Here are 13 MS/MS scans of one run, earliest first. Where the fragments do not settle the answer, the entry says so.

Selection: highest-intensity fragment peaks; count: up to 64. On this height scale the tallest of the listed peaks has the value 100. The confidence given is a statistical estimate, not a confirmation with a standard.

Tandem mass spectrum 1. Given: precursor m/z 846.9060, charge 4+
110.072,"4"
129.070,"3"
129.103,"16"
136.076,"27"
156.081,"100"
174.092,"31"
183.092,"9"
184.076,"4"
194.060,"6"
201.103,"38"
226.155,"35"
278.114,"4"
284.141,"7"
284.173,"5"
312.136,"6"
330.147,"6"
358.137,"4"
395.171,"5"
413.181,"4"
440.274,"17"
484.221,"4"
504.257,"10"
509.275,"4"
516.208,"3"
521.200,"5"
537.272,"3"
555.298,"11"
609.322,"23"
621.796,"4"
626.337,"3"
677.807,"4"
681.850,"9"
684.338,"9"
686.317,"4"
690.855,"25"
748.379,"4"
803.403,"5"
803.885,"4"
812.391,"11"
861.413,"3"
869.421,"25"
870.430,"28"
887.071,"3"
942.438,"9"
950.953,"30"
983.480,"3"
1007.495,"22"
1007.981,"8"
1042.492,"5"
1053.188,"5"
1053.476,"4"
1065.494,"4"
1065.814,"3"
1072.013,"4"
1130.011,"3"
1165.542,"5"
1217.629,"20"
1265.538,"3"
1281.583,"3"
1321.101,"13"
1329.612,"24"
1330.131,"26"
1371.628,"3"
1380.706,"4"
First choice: [Acetyl]-WTTAPKPTMADELYNQDYPIHSVEDRHK
Match confidence: 0.85
Annotation:
110.072,"4" (imm(H))
129.070,"3" (n/a)
129.103,"16" (y1-H2O)
136.076,"27" (imm(Y))
156.081,"100" (n/a)
174.092,"31" (n/a)
183.092,"9" (n/a)
184.076,"4" (n/a)
194.060,"6" (n/a)
201.103,"38" (a1)
226.155,"35" (internal-PK)
278.114,"4" (internal-YN)
284.141,"7" (n/a)
284.173,"5" (y2)
312.136,"6" (b2-H2O)
330.147,"6" (b2)
358.137,"4" (internal-NQD)
395.171,"5" (n/a)
413.181,"4" (b3-H2O)
440.274,"17" (y3)
484.221,"4" (b4-H2O)
504.257,"10" (y8 2+)
509.275,"4" (n/a)
516.208,"3" (n/a)
521.200,"5" (internal-YNQD)
537.272,"3" (n/a)
555.298,"11" (y4)
609.322,"23" (y10 2+)
621.796,"4" (b11 2+)
626.337,"3" (internal-PKPTMA)
677.807,"4" (b12-NH3 2+)
681.850,"9" (y11-H2O 2+)
684.338,"9" (y5)
686.317,"4" (b12 2+)
690.855,"25" (y11 2+)
748.379,"4" (y12 2+)
803.403,"5" (y13-H2O 2+)
803.885,"4" (y13-NH3 2+)
812.391,"11" (y13 2+)
861.413,"3" (n/a)
869.421,"25" (y14 2+)
870.430,"28" (y7)
887.071,"3" (n/a)
942.438,"9" (y15-NH3 2+)
950.953,"30" (y15 2+)
983.480,"3" (n/a)
1007.495,"22" (y8)
1007.981,"8" (n/a)
1042.492,"5" (n/a)
1053.188,"5" (n/a)
1053.476,"4" (n/a)
1065.494,"4" (n/a)
1065.814,"3" (n/a)
1072.013,"4" (y17 2+)
1130.011,"3" (n/a)
1165.542,"5" (n/a)
1217.629,"20" (y10)
1265.538,"3" (n/a)
1281.583,"3" (n/a)
1321.101,"13" (y22-NH3 2+)
1329.612,"24" (y22 2+)
1330.131,"26" (n/a)
1371.628,"3" (b12)
1380.706,"4" (y11)

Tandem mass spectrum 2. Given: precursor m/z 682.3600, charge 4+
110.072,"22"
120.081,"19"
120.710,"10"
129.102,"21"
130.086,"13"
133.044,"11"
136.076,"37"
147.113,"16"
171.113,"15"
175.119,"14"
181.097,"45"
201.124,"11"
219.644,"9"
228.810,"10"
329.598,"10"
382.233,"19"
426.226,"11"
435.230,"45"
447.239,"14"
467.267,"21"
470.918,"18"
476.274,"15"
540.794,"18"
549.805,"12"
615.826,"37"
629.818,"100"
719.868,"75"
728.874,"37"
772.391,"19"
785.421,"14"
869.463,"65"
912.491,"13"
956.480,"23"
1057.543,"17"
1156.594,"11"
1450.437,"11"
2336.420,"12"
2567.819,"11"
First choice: RILSHGVTSFC[Carbamidomethyl]PTLVTSPPEVYHK via the M+1 peak
Match confidence: 0.99
Annotation:
110.072,"22" (imm(H))
120.081,"19" (imm(F))
120.710,"10" (n/a)
129.102,"21" (y1-H2O)
130.086,"13" (y1-NH3)
133.044,"11" (imm(C(cam)))
136.076,"37" (imm(Y))
147.113,"16" (y1)
171.113,"15" (n/a)
175.119,"14" (n/a)
181.097,"45" (n/a)
201.124,"11" (internal-LS)
219.644,"9" (n/a)
228.810,"10" (n/a)
329.598,"10" (n/a)
382.233,"19" (b7 2+)
426.226,"11" (y7-H2O 2+)
435.230,"45" (y7 2+)
447.239,"14" (y3)
467.267,"21" (b9-H2O 2+)
470.918,"18" (n/a)
476.274,"15" (b9 2+)
540.794,"18" (b10-H2O 2+)
549.805,"12" (b10 2+)
615.826,"37" (n/a)
629.818,"100" (b11 2+)
719.868,"75" (b13-H2O 2+)
728.874,"37" (b13 2+)
772.391,"19" (y6)
785.421,"14" (b14 2+)
869.463,"65" (y7)
912.491,"13" (n/a)
956.480,"23" (y8)
1057.543,"17" (y9)
1156.594,"11" (y10)
1450.437,"11" (n/a)
2336.420,"12" (n/a)
2567.819,"11" (n/a)

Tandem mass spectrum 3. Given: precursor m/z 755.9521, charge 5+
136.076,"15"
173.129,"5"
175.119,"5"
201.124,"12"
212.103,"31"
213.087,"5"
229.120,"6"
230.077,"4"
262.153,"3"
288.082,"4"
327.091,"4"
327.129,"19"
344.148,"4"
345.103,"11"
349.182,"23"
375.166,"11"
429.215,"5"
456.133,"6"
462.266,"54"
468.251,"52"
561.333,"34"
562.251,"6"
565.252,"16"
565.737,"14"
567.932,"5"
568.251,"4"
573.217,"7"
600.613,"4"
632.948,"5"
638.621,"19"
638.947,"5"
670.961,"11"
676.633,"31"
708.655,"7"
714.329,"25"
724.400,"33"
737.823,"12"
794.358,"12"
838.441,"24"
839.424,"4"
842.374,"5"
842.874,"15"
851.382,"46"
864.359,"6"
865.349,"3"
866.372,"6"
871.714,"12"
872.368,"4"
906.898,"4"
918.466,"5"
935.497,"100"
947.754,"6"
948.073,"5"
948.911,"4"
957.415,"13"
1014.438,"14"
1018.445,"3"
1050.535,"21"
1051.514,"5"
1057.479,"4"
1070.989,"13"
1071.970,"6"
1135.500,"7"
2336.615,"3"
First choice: not identified

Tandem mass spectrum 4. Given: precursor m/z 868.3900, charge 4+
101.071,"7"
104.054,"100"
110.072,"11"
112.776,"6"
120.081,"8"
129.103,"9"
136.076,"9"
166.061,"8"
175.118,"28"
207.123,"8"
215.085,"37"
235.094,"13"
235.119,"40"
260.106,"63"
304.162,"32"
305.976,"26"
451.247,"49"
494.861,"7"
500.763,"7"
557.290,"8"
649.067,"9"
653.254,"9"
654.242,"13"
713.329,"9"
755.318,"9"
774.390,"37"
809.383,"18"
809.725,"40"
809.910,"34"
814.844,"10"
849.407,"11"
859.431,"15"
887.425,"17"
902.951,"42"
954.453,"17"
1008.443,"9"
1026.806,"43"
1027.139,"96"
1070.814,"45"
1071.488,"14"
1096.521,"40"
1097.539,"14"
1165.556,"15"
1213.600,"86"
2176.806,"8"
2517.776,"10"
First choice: GAMMGC[Carbamidomethyl]SNPHPHC[Carbamidomethyl]QVWASSFLPDIAQREER via the M+2 peak
Match confidence: 0.45
Not ruled out: GAMMGC[Carbamidomethyl]SN[Deamidated]PHPHC[Carbamidomethyl]QVWASSFLPDIAQREER via the M+1 peak, probability 0.40
Deamidation and a 13C precursor both add about 1 Da.
Annotation, taking the likeliest candidate:
101.071,"7" (a2)
104.054,"100" (imm(M))
110.072,"11" (imm(H))
112.776,"6" (n/a)
120.081,"8" (imm(F))
129.103,"9" (n/a)
136.076,"9" (n/a)
166.061,"8" (n/a)
175.118,"28" (y1)
207.123,"8" (internal-PH-CO)
215.085,"37" (n/a)
235.094,"13" (n/a)
235.119,"40" (internal-PH)
260.106,"63" (b3)
304.162,"32" (y2)
305.976,"26" (n/a)
451.247,"49" (y7 2+)
494.861,"7" (n/a)
500.763,"7" (n/a)
557.290,"8" (y9 2+)
649.067,"9" (n/a)
653.254,"9" (n/a)
654.242,"13" (n/a)
713.329,"9" (n/a)
755.318,"9" (n/a)
774.390,"37" (y13 2+)
809.383,"18" (y20 3+)
809.725,"40" (n/a)
809.910,"34" (y14 2+)
814.844,"10" (n/a)
849.407,"11" (n/a)
859.431,"15" (n/a)
887.425,"17" (y22 3+)
902.951,"42" (y15 2+)
954.453,"17" (y24 3+)
1008.443,"9" (n/a)
1026.806,"43" (y26 3+)
1027.139,"96" (y26 3+ isotope)
1070.814,"45" (n/a)
1071.488,"14" (n/a)
1096.521,"40" (y18 2+)
1097.539,"14" (n/a)
1165.556,"15" (n/a)
1213.600,"86" (y20 2+)
2176.806,"8" (n/a)
2517.776,"10" (n/a)

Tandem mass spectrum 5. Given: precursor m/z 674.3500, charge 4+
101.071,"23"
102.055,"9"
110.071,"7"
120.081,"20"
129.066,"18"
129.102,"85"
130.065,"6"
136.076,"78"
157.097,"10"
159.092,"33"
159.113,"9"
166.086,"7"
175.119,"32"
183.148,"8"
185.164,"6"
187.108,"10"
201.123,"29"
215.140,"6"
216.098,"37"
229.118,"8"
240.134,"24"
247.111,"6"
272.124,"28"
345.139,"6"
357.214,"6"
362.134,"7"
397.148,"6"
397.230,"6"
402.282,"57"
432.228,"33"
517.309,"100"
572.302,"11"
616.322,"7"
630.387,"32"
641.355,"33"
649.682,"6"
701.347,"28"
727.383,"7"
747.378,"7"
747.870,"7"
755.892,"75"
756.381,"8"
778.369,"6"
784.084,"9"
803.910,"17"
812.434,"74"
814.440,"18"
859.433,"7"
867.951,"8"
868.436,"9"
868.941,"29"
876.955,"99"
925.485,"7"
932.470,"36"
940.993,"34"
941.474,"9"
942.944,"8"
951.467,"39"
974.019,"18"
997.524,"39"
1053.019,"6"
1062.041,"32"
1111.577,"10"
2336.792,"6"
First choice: GVDIVM[Oxidation]DPLGGSDTAKGYNLLKPMGK via the M+2 peak
Match confidence: 0.60
Annotation:
101.071,"23" (n/a)
102.055,"9" (n/a)
110.071,"7" (n/a)
120.081,"20" (n/a)
129.066,"18" (n/a)
129.102,"85" (a2)
130.065,"6" (n/a)
136.076,"78" (imm(Y))
157.097,"10" (b2)
159.092,"33" (n/a)
159.113,"9" (n/a)
166.086,"7" (n/a)
175.119,"32" (n/a)
183.148,"8" (n/a)
185.164,"6" (n/a)
187.108,"10" (y2-NH3)
201.123,"29" (n/a)
215.140,"6" (n/a)
216.098,"37" (n/a)
229.118,"8" (n/a)
240.134,"24" (n/a)
247.111,"6" (n/a)
272.124,"28" (b3)
345.139,"6" (n/a)
357.214,"6" (n/a)
362.134,"7" (internal-VM[Oxidation]D)
397.148,"6" (n/a)
397.230,"6" (n/a)
402.282,"57" (n/a)
432.228,"33" (y4)
517.309,"100" (n/a)
572.302,"11" (n/a)
616.322,"7" (n/a)
630.387,"32" (n/a)
641.355,"33" (n/a)
649.682,"6" (y19 3+)
701.347,"28" (n/a)
727.383,"7" (n/a)
747.378,"7" (n/a)
747.870,"7" (n/a)
755.892,"75" (n/a)
756.381,"8" (n/a)
778.369,"6" (b16-NH3 2+)
784.084,"9" (n/a)
803.910,"17" (n/a)
812.434,"74" (n/a)
814.440,"18" (n/a)
859.433,"7" (n/a)
867.951,"8" (n/a)
868.436,"9" (n/a)
868.941,"29" (y17 2+)
876.955,"99" (n/a)
925.485,"7" (y18 2+)
932.470,"36" (n/a)
940.993,"34" (n/a)
941.474,"9" (n/a)
942.944,"8" (n/a)
951.467,"39" (n/a)
974.019,"18" (y19 2+)
997.524,"39" (n/a)
1053.019,"6" (n/a)
1062.041,"32" (n/a)
1111.577,"10" (n/a)
2336.792,"6" (n/a)

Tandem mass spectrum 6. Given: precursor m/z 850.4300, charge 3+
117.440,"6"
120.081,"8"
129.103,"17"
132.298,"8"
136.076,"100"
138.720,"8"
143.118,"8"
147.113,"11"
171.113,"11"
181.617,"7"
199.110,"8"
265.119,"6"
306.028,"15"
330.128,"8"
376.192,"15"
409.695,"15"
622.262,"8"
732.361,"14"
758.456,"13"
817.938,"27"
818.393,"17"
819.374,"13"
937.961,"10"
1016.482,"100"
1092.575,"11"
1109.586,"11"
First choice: IIDRLFSYTYSTAPTPVMDNSR via the M+2 peak
Match confidence: 0.90
Annotation:
117.440,"6" (n/a)
120.081,"8" (imm(F))
129.103,"17" (n/a)
132.298,"8" (n/a)
136.076,"100" (imm(Y))
138.720,"8" (n/a)
143.118,"8" (n/a)
147.113,"11" (n/a)
171.113,"11" (internal-PT-CO)
181.617,"7" (n/a)
199.110,"8" (internal-PT)
265.119,"6" (internal-YT)
306.028,"15" (n/a)
330.128,"8" (n/a)
376.192,"15" (y3)
409.695,"15" (y7 2+)
622.262,"8" (y5)
732.361,"14" (n/a)
758.456,"13" (b6)
817.938,"27" (n/a)
818.393,"17" (y7)
819.374,"13" (n/a)
937.961,"10" (n/a)
1016.482,"100" (y9)
1092.575,"11" (b9-NH3)
1109.586,"11" (b9)

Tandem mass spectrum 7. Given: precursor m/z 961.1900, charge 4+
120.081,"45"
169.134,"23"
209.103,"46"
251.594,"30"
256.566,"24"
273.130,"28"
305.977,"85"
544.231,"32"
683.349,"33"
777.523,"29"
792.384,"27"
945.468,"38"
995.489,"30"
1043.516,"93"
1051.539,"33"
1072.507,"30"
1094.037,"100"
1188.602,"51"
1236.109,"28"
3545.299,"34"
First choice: AEWC[Carbamidomethyl]QIFDGTDAC[Carbamidomethyl]VTPVLTFEEVVHHDHNKER via the M+2 peak
Match confidence: 0.45
Not ruled out: AEWC[Carbamidomethyl]Q[Deamidated]IFDGTDAC[Carbamidomethyl]VTPVLTFEEVVHHDHNKER via the M+1 peak, probability 0.15
Deamidation and a 13C precursor both add about 1 Da.
Annotation, taking the likeliest candidate:
120.081,"45" (imm(F))
169.134,"23" (n/a)
209.103,"46" (n/a)
251.594,"30" (n/a)
256.566,"24" (n/a)
273.130,"28" (n/a)
305.977,"85" (n/a)
544.231,"32" (n/a)
683.349,"33" (y5)
777.523,"29" (n/a)
792.384,"27" (n/a)
945.468,"38" (y15 2+)
995.489,"30" (n/a)
1043.516,"93" (y17 2+)
1051.539,"33" (n/a)
1072.507,"30" (y8)
1094.037,"100" (y18 2+)
1188.602,"51" (n/a)
1236.109,"28" (n/a)
3545.299,"34" (n/a)

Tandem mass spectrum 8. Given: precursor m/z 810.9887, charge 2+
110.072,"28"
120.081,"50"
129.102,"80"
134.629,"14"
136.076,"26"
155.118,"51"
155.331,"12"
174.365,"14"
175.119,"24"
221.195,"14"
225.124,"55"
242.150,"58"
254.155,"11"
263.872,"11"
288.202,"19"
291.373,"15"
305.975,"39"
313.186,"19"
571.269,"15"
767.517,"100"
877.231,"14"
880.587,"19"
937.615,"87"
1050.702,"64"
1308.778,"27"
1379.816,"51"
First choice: [Delta:H(2)C(2)]-SKAEELGLPILGVLR
Match confidence: 0.75
Annotation:
110.072,"28" (n/a)
120.081,"50" (n/a)
129.102,"80" (n/a)
134.629,"14" (n/a)
136.076,"26" (n/a)
155.118,"51" (n/a)
155.331,"12" (n/a)
174.365,"14" (n/a)
175.119,"24" (y1)
221.195,"14" (n/a)
225.124,"55" (b2-NH3)
242.150,"58" (b2)
254.155,"11" (n/a)
263.872,"11" (n/a)
288.202,"19" (y2)
291.373,"15" (n/a)
305.975,"39" (n/a)
313.186,"19" (b3)
571.269,"15" (b5)
767.517,"100" (y7)
877.231,"14" (n/a)
880.587,"19" (y8)
937.615,"87" (y9)
1050.702,"64" (y10)
1308.778,"27" (y12)
1379.816,"51" (y13)

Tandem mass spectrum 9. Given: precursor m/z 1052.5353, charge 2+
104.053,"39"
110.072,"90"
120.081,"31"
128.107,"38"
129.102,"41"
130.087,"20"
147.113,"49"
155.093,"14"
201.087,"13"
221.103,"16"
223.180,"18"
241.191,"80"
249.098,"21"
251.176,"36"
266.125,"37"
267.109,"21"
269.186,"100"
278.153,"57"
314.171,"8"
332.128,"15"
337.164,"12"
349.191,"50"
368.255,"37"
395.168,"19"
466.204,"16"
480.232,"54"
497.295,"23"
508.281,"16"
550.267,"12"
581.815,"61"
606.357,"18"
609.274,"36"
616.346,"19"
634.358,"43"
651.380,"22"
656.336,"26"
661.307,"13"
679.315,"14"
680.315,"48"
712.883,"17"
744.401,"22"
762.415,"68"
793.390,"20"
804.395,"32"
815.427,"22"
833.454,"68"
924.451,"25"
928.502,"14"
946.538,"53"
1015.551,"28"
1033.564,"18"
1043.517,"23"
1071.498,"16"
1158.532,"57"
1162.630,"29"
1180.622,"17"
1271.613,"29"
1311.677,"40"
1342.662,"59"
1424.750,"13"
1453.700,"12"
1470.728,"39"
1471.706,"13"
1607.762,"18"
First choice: [Acetyl]-LLVEHQAISFMLAEMAMK
Match confidence: 0.85
Annotation:
104.053,"39" (imm(M))
110.072,"90" (imm(H))
120.081,"31" (imm(F))
128.107,"38" (a1)
129.102,"41" (y1-H2O)
130.087,"20" (y1-NH3)
147.113,"49" (y1)
155.093,"14" (n/a)
201.087,"13" (internal-AE)
221.103,"16" (n/a)
223.180,"18" (n/a)
241.191,"80" (a2)
249.098,"21" (internal-EH-H2O)
251.176,"36" (b2-H2O)
266.125,"37" (internal-HQ)
267.109,"21" (internal-EH)
269.186,"100" (b2)
278.153,"57" (y2)
314.171,"8" (internal-LAE)
332.128,"15" (internal-AEM)
337.164,"12" (internal-HQA)
349.191,"50" (y3)
368.255,"37" (b3)
395.168,"19" (internal-EHQ)
466.204,"16" (internal-EHQA)
480.232,"54" (y4)
497.295,"23" (b4)
508.281,"16" (b9-H2O 2+)
550.267,"12" (n/a)
581.815,"61" (b10-H2O 2+)
606.357,"18" (a5)
609.274,"36" (y5)
616.346,"19" (b5-H2O)
634.358,"43" (b5)
651.380,"22" (n/a)
656.336,"26" (b11 2+)
661.307,"13" (n/a)
679.315,"14" (n/a)
680.315,"48" (y6)
712.883,"17" (b12 2+)
744.401,"22" (b6-H2O)
762.415,"68" (b6)
793.390,"20" (y7)
804.395,"32" (y14 2+)
815.427,"22" (b7-H2O)
833.454,"68" (b7)
924.451,"25" (y8)
928.502,"14" (n/a)
946.538,"53" (b8)
1015.551,"28" (b9-H2O)
1033.564,"18" (b9)
1043.517,"23" (parent-H2O 2+)
1071.498,"16" (y9)
1158.532,"57" (y10)
1162.630,"29" (b10-H2O)
1180.622,"17" (b10)
1271.613,"29" (y11)
1311.677,"40" (b11)
1342.662,"59" (y12)
1424.750,"13" (b12)
1453.700,"12" (y13-NH3)
1470.728,"39" (y13)
1471.706,"13" (n/a)
1607.762,"18" (y14)

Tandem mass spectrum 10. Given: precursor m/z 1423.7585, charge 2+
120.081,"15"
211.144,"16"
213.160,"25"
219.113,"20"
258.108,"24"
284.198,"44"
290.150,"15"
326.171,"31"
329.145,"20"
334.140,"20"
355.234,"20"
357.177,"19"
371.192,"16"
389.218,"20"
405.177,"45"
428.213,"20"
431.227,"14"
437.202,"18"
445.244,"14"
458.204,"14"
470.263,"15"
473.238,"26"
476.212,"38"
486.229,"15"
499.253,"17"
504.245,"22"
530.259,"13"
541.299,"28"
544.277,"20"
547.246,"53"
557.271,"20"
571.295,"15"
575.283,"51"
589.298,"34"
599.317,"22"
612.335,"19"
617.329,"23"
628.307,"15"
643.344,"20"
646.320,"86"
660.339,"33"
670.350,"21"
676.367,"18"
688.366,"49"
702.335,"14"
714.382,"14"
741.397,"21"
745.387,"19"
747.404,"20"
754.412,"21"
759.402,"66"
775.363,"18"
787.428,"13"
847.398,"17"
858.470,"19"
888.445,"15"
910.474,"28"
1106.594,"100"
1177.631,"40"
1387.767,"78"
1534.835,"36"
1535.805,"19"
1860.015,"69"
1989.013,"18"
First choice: IVAFADAAVEPIDFPIAPVYAAS[Formyl]MVLK
Match confidence: 0.80
Annotation:
120.081,"15" (imm(F))
211.144,"16" (internal-PI)
213.160,"25" (b2)
219.113,"20" (internal-AF)
258.108,"24" (internal-ADA)
284.198,"44" (b3)
290.150,"15" (internal-AFA)
326.171,"31" (internal-VEP)
329.145,"20" (internal-ADAA)
334.140,"20" (internal-FAD)
355.234,"20" (n/a)
357.177,"19" (internal-DAAV)
371.192,"16" (internal-AAVE)
389.218,"20" (internal-VAFA)
405.177,"45" (internal-AFAD)
428.213,"20" (n/a)
431.227,"14" (internal-APVY)
437.202,"18" (n/a)
445.244,"14" (n/a)
458.204,"14" (n/a)
470.263,"15" (n/a)
473.238,"26" (internal-PIDF)
476.212,"38" (n/a)
486.229,"15" (n/a)
499.253,"17" (n/a)
504.245,"22" (n/a)
530.259,"13" (n/a)
541.299,"28" (n/a)
544.277,"20" (n/a)
547.246,"53" (n/a)
557.271,"20" (n/a)
571.295,"15" (n/a)
575.283,"51" (n/a)
589.298,"34" (n/a)
599.317,"22" (b6-H2O)
612.335,"19" (n/a)
617.329,"23" (b6)
628.307,"15" (n/a)
643.344,"20" (n/a)
646.320,"86" (n/a)
660.339,"33" (n/a)
670.350,"21" (b7-H2O)
676.367,"18" (y6)
688.366,"49" (b7)
702.335,"14" (n/a)
714.382,"14" (n/a)
741.397,"21" (b8-H2O)
745.387,"19" (n/a)
747.404,"20" (y7)
754.412,"21" (n/a)
759.402,"66" (b8)
775.363,"18" (n/a)
787.428,"13" (n/a)
847.398,"17" (n/a)
858.470,"19" (b9)
888.445,"15" (n/a)
910.474,"28" (y8)
1106.594,"100" (y10)
1177.631,"40" (y11)
1387.767,"78" (y13)
1534.835,"36" (y14)
1535.805,"19" (n/a)
1860.015,"69" (y17)
1989.013,"18" (n/a)

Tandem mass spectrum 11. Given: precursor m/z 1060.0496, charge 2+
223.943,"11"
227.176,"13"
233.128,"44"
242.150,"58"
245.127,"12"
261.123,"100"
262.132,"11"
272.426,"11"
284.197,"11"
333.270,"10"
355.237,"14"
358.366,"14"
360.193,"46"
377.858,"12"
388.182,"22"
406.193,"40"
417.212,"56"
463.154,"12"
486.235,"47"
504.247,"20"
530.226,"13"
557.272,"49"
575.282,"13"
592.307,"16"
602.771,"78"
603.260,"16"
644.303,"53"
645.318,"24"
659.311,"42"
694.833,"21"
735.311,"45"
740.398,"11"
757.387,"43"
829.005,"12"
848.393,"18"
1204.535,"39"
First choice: [Delta:H(2)C(2)]-YAVGSAC[Carbamidomethyl]IGGGQGIAVIIQSTA
Match confidence: 0.40
Annotation:
223.943,"11" (n/a)
227.176,"13" (internal-II)
233.128,"44" (a2)
242.150,"58" (internal-IQ)
245.127,"12" (n/a)
261.123,"100" (b2)
262.132,"11" (n/a)
272.426,"11" (n/a)
284.197,"11" (internal-IAV)
333.270,"10" (n/a)
355.237,"14" (internal-IIQ)
358.366,"14" (n/a)
360.193,"46" (b3)
377.858,"12" (n/a)
388.182,"22" (y4-H2O)
406.193,"40" (y4)
417.212,"56" (b4)
463.154,"12" (n/a)
486.235,"47" (b5-H2O)
504.247,"20" (b5)
530.226,"13" (n/a)
557.272,"49" (b6-H2O)
575.282,"13" (b6)
592.307,"16" (n/a)
602.771,"78" (n/a)
603.260,"16" (n/a)
644.303,"53" (n/a)
645.318,"24" (n/a)
659.311,"42" (n/a)
694.833,"21" (n/a)
735.311,"45" (b7)
740.398,"11" (n/a)
757.387,"43" (n/a)
829.005,"12" (n/a)
848.393,"18" (b8)
1204.535,"39" (b13)

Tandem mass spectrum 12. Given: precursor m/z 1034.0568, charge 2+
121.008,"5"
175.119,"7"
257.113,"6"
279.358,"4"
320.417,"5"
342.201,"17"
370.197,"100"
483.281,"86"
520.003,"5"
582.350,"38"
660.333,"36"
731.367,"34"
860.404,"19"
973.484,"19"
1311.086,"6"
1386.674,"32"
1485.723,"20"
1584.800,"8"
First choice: [Formyl]-DILIVVGNEIIEAPMAWR
Match confidence: 0.90
Annotation:
121.008,"5" (n/a)
175.119,"7" (y1)
257.113,"6" (b2)
279.358,"4" (n/a)
320.417,"5" (n/a)
342.201,"17" (a3)
370.197,"100" (b3)
483.281,"86" (b4)
520.003,"5" (n/a)
582.350,"38" (b5)
660.333,"36" (y5)
731.367,"34" (y6)
860.404,"19" (y7)
973.484,"19" (y8)
1311.086,"6" (n/a)
1386.674,"32" (y12)
1485.723,"20" (y13)
1584.800,"8" (y14)

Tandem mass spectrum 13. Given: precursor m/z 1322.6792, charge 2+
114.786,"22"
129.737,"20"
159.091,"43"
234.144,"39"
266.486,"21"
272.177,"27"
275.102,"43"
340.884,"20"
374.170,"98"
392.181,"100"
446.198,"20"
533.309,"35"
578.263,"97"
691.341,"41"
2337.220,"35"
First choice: [Acetyl]-YSVWIGGSILASLSTFQQMWISK
Match confidence: 0.40
Annotation:
114.786,"22" (n/a)
129.737,"20" (n/a)
159.091,"43" (imm(W))
234.144,"39" (y2)
266.486,"21" (n/a)
272.177,"27" (n/a)
275.102,"43" (b2-H2O)
340.884,"20" (n/a)
374.170,"98" (b3-H2O)
392.181,"100" (b3)
446.198,"20" (n/a)
533.309,"35" (y4)
578.263,"97" (b4)
691.341,"41" (b5)
2337.220,"35" (n/a)

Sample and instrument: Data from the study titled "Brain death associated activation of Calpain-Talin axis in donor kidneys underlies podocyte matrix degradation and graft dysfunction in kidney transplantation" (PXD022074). The sample was taken from Homo sapiens. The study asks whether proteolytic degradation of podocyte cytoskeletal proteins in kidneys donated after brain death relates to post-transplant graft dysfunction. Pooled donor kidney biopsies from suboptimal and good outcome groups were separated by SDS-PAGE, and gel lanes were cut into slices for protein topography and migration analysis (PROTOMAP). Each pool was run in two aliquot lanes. Biopsies homogenised in RIPA with inhibitors; pools of five per outcome separated by SDS-PAGE, lanes cut into horizontal slices, in-gel reduction, alkylation and trypsin digestion; nano-UHPLC-MS/MS on Q Exactive HF, label-free. Conditions of this sample: run type: fraction series; material: kidney cortex biopsy, pooled; fraction: gel slice 15. Protein digestion was performed with trypsin. What were the spectra measured on? Q Exactive HF.